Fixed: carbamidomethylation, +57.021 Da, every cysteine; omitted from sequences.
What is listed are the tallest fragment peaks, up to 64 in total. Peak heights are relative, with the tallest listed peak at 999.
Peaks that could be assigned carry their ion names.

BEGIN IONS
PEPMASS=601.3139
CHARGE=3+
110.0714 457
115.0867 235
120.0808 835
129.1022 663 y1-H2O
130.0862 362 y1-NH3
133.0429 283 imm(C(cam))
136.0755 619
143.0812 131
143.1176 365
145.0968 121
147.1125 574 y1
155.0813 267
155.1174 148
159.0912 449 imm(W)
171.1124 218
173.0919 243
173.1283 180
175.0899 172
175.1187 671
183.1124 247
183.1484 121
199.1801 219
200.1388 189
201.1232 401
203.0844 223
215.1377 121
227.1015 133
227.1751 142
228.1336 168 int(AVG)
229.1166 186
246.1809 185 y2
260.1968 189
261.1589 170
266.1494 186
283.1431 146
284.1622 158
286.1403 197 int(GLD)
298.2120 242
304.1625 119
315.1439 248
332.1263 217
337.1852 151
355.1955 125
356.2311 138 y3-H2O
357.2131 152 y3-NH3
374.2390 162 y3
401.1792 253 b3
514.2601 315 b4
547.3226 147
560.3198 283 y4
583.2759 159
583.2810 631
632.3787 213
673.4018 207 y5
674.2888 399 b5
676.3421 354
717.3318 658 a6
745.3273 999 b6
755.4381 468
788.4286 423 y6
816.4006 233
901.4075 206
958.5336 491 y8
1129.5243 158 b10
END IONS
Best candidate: RDELCAVGLDLWQVK, 0.99
Mods: only the fixed ones
Chemical formula: C79H128N22O24S
Calculated monoisotopic mass: 1800.9193 Da
Precursor error: +0.3 ppm
Matched intensity: 41%
Bonds covered: 11 of 14
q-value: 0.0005
Protein's organism: Spodoptera frugiperda
Order not shown by the fragments: R1-E3, G8-L9

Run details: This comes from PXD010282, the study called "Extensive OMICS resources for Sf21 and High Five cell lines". Species in the dataset: Spodoptera frugiperda and Trichoplusia ni. Recorded for this sample: strain: Sf21; material: cells; extract: tryptic peptides, high pH reversed-phase prefractionated; method: MaxQuant Andromeda peak list, HCD FTMS. The protein sample was treated with trypsin for digestion. The peak lists were processed by MaxQuant, which moves fragments of known charge to their 1+ m/z.